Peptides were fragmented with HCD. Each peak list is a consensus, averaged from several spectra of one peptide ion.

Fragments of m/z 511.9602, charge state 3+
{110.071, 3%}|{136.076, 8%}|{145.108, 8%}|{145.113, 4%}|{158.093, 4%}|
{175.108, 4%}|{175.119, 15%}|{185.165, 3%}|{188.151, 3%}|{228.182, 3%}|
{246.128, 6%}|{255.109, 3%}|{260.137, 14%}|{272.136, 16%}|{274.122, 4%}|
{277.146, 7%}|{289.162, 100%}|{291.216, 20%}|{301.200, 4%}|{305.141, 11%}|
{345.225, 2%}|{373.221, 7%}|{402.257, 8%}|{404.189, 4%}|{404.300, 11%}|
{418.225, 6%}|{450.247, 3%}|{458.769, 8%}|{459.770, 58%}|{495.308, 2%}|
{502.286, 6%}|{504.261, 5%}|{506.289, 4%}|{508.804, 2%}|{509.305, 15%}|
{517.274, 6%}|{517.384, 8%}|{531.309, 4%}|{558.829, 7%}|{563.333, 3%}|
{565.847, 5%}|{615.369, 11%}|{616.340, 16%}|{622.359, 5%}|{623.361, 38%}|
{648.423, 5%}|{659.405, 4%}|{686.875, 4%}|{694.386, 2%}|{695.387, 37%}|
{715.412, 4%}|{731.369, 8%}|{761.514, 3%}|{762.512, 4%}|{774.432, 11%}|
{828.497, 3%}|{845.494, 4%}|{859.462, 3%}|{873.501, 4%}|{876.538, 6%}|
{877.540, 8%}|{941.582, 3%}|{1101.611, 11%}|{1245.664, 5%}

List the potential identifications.
  (+144.10)-C(+57.02)LIK(+144.10)DVIDNR (confident, 99%)

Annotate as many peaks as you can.
289.162 = y2+, 459.770 = b5++, 623.361 = b8++, 616.340 = y5+, 272.136 = y2-NH3+, 509.305 = b6++, 175.119 = y1+, 615.369 = y9++, 305.141 = b1+, 145.108 = cleaved tag, 402.257 = b4++, 731.369 = y6+, 277.146 = a1+, 558.829 = y8++, 418.225 = b2+, 517.274 = y4+, 502.286 = y7++, 565.847 = b7++, 531.309 = b3+, 404.189 = y3+, 506.289 = precursor-NH3+++, 158.093 = y1-NH3+